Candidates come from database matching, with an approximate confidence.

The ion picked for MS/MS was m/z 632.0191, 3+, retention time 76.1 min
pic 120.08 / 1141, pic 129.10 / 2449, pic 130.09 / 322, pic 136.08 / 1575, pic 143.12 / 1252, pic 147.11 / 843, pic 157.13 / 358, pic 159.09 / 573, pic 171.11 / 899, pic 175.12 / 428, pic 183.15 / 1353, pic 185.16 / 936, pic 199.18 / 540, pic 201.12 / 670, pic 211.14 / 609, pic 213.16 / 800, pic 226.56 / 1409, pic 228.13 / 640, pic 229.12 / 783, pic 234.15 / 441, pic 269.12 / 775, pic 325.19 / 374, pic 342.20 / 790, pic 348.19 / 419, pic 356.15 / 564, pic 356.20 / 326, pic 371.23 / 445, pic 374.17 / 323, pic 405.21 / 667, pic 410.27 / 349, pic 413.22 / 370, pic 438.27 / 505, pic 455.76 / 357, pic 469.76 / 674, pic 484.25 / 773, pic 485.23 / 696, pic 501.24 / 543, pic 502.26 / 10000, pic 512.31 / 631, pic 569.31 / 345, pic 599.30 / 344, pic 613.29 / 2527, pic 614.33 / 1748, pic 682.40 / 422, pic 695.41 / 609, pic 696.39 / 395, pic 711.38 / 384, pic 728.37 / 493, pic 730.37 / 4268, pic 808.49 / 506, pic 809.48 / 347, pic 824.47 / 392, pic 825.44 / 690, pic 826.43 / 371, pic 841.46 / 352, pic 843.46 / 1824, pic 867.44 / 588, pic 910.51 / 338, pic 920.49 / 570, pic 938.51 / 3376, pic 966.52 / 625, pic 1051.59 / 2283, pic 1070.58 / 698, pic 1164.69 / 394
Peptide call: GWKEIPIGGLIVEPGNSK (99%)
Modifications: none
Elemental formula: C87H140N22O25
Calculated mass: 1893.0360 Da
Error: -0.3 ppm
Explained intensity: 76%
Cleavages seen: 12 of 17
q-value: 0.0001
From protein: 2-oxoacid:acceptor oxidoreductase, delta subunit, pyruvate/2-ketoisovalerate family (Ferpe_1202, H9UCP7)
Protein positions: 6-23
Taxon: Fervidobacterium pennivorans
Explained peaks: 147.11 is y1 | 234.15 is y2 | 348.19 is y3 | 405.21 is y4 | 502.26 is y5 | 730.37 is y7 | 843.46 is y8 | 1070.58 is y11 | 501.24 is b4 | 614.33 is b5 | 711.38 is b6 | 356.20 is b6++ | 824.47 is b7 | 938.51 is b9 | 469.76 is b9++ | 1051.59 is b10 | 129.10 is y1-H2O | 130.09 is y1-NH3 | 484.25 is y5-H2O | 485.23 is y5-NH3 | 613.29 is y6-H2O | 825.44 is y8-H2O | 826.43 is y8-NH3 | 910.51 is a9 | 143.12 is internal-IG-CO | 171.11 is internal-IG | 183.15 is internal-IP-CO | 185.16 is internal-IV-CO | 201.12 is internal-VE-CO | 211.14 is internal-IP | 213.16 is internal-IV | 228.13 is internal-IGG | 229.12 is internal-VE | 269.12 is internal-PGN | 325.19 is internal-PIGG | 371.23 is internal-KEI | 438.27 is internal-PIGGL | 159.09 is imm. W

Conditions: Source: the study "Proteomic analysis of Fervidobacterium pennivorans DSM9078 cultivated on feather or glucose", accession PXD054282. Sample origin: Fervidobacterium pennivorans DSM 9078. Sample details: strain: DSM 9078; genome: CP003260. Proteolysis was carried out with trypsin. Instrument used: Orbitrap Exploris 480.